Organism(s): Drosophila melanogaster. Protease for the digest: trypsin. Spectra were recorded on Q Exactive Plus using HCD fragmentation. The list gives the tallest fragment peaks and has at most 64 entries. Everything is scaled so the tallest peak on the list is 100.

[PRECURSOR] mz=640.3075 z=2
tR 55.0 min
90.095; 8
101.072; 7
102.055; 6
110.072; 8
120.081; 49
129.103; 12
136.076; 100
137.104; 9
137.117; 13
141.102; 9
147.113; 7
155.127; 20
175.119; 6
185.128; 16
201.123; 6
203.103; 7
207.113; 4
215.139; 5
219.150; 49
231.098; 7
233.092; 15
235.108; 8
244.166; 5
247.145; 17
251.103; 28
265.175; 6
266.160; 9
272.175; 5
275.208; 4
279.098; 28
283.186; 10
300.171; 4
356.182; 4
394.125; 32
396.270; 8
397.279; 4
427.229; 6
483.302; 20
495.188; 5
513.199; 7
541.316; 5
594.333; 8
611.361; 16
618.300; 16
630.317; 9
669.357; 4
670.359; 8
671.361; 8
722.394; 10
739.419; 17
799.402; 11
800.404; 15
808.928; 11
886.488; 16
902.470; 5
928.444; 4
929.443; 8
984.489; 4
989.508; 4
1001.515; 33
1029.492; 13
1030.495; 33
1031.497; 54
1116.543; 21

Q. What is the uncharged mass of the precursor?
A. The m/z less the proton mass (1.00728), all multiplied by 2, is 1278.600 Da.

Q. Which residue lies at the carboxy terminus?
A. K, that is, lysine.

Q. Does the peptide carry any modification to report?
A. Yes, this peptide has a heavy SILAC label on K10.

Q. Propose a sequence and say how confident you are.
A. YDDFQQSLQK[+8.0142] (very high, 99%)

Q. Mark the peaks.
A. Imm-Y 136.08, Imm-F 120.08, y8 1001.52, b3 394.13, a2 251.10, b2 279.10, y9 1116.54, y1 155.13, y4 483.30, y6 739.42, y5 611.36, y7 886.49, y1-18 137.12, y6-17 722.39, y2 283.19, y2-17 266.16, y3 396.27, y5-17 594.33, Imm-Q 101.07, y2-18 265.18, internal-SL 201.12, y8-17 984.49

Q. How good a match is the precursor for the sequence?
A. Expected m/z 640.3059; deviation +2.6 ppm.